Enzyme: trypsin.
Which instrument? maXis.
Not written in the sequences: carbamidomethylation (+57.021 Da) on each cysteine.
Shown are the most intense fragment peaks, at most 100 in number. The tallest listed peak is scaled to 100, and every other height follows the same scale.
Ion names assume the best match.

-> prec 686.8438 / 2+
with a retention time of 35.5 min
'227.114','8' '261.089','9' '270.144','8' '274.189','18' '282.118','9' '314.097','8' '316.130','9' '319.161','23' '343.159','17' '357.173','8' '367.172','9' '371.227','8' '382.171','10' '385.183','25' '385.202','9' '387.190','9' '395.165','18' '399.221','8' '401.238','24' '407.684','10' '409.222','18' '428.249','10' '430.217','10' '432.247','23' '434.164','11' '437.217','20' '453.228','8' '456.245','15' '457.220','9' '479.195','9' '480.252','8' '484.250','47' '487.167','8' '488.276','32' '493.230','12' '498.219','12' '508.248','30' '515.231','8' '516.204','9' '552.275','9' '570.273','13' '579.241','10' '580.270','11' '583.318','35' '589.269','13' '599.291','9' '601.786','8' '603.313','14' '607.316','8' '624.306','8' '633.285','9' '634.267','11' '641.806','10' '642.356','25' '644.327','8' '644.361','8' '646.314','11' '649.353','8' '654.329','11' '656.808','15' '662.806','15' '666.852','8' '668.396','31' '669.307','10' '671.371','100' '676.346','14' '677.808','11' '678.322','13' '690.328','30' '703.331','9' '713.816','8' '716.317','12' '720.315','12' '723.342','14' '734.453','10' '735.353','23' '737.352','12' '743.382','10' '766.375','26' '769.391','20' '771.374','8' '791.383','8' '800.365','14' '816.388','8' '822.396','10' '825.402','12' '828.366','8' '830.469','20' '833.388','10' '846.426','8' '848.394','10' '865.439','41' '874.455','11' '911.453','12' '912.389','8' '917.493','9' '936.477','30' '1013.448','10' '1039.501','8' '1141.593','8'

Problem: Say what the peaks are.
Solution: 274.189: y(2) +VR | 488.276: y(4) +VD | 603.313: y(5) +D | 766.375: y(6) +Y | 865.439: y(7) +V | 936.477: y(8) +A | 601.786: y(10)++ +EH | 437.217: b(4) | 508.248: b(5) +A | 607.316: b(6) +V | 480.252: a(5) | 678.322: precursor-NH3++

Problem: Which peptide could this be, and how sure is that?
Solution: IGEHAVYDVDVR
Probability correct: 99%
Close rivals: none in contention

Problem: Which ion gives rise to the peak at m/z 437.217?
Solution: The ion b(4) gives the peak at m/z 437.217; it corresponds to the first 4 residues (IGEH), charge 1+.

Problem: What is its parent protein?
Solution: Enhancer of mRNA-decapping protein 4 (VCS, Q9LTT8), residues 164 to 175; the same sequence is also encoded elsewhere (other genes: 3).

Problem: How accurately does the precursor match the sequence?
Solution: From the calculated m/z, 686.8464, an error of -3.8 ppm follows.